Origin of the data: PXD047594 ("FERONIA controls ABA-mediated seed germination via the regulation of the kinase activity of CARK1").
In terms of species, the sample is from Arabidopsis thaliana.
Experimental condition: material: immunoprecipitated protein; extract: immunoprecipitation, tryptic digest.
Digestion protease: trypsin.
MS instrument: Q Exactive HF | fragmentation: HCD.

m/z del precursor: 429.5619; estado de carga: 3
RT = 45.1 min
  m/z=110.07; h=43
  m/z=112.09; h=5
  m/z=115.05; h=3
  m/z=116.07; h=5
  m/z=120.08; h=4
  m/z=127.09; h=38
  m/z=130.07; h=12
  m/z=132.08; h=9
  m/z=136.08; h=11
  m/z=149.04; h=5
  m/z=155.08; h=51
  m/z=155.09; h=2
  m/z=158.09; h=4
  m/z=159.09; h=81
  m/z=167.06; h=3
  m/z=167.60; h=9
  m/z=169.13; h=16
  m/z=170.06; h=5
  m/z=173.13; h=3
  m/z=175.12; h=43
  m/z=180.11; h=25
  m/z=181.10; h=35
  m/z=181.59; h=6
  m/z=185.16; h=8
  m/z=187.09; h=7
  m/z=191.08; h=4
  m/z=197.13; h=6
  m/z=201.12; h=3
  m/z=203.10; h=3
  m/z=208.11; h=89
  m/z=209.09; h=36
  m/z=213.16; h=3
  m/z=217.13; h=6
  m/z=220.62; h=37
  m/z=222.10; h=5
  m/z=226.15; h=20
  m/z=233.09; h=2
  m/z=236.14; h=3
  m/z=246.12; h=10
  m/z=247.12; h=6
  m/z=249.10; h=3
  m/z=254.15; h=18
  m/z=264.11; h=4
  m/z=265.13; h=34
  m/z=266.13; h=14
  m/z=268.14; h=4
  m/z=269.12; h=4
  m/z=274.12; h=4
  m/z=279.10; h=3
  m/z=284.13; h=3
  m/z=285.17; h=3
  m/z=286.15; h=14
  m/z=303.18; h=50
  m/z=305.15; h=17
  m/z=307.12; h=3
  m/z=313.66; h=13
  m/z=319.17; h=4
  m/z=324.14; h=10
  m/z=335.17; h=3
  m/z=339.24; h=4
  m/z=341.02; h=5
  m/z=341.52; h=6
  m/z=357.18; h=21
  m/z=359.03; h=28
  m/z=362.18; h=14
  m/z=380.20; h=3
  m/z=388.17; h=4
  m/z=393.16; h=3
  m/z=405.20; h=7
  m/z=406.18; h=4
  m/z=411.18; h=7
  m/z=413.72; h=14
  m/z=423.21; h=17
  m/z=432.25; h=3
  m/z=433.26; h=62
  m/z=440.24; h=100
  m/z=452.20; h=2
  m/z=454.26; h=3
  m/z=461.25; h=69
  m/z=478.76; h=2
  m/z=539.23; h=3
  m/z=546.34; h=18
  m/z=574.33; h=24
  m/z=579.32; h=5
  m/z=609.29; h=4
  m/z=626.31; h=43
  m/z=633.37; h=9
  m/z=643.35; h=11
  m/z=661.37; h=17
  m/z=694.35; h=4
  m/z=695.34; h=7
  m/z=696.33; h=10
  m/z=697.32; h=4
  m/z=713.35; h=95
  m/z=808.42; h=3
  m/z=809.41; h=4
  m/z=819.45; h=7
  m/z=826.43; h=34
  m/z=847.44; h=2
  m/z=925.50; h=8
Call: LHD[-18.0106]LISWHQR (prob. 0.75)
Observed mass: 1285.664 Da
Interpreted peaks:
110.07: imm(H)
112.09: imm(R-NH3)
158.09: y1-NH3
159.09: imm(W)
173.13: int(IS-CO)
175.12: y1
201.12: int(IS)
220.62: y3++
246.12: int(SW-CO)
266.13: int(HQ)
274.12: int(SW)
285.17: y2-H2O
286.15: y2-NH3
303.18: y2
305.15: y4-NH3++
313.66: y4++
324.14: int(WH)
357.18: y5++
393.16: int(SWH-H2O)
411.18: int(SWH)
413.72: y6++
423.21: y3-NH3
433.26: a4
440.24: y3
452.20: int(WHQ)
461.25: b4
539.23: int(SWHQ)
546.34: a5
574.33: b5
609.29: y4-NH3
626.31: y4
633.37: a6
643.35: b6-H2O
661.37: b6
695.34: y5-H2O
713.35: y5
808.42: y6-H2O
809.41: y6-NH3
819.45: a7
826.43: y6
847.44: b7